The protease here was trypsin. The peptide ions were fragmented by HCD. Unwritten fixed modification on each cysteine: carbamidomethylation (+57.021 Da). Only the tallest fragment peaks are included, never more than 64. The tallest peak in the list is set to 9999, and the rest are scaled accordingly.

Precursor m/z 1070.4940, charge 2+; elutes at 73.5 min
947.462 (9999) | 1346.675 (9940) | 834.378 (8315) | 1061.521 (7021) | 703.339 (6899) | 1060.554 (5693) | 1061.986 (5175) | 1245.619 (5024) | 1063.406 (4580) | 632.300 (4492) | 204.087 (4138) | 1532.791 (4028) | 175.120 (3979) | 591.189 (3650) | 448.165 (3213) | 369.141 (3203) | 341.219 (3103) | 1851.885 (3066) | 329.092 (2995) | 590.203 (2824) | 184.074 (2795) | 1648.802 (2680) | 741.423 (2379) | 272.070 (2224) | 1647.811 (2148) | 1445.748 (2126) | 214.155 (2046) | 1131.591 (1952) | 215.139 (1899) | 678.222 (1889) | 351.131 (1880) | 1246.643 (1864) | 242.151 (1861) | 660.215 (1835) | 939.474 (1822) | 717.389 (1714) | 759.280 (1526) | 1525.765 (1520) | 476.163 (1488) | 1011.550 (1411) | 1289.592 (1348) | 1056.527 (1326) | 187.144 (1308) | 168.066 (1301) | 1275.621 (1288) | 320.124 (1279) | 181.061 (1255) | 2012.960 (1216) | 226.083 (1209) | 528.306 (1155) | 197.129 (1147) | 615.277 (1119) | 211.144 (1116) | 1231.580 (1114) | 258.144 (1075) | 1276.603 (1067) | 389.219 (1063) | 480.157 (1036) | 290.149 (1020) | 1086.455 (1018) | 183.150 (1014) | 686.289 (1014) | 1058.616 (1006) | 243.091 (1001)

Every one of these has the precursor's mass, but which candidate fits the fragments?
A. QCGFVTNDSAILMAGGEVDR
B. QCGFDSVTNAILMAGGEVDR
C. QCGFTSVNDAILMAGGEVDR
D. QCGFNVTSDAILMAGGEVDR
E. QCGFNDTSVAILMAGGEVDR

Candidate B. Series b and y, matched ions: 11 for A, 15 for B, 11 for C, 11 for D and 11 for E.

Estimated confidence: 99%
Assignments: y1 (175.120), b2-NH3 (272.070), y2 (290.149), internal-GFD (320.124), b3-NH3 (329.092), y3 (389.219), b4-NH3 (476.163), internal-CGFD (480.157), b5-H2O (590.203), b5-NH3 (591.189), y6-NH3 (615.277), y6 (632.300), b6-NH3 (678.222), y7 (703.339), y8 (834.378), y9 (947.462), y10 (1060.554), parent-NH3++ (1061.986), b10-NH3 (1063.406), y11 (1131.591), y12 (1245.619), b12-NH3 (1289.592), y13 (1346.675), y14 (1445.748), y15 (1532.791), y16 (1647.811), y16 isotope (1648.802), y18 (1851.885)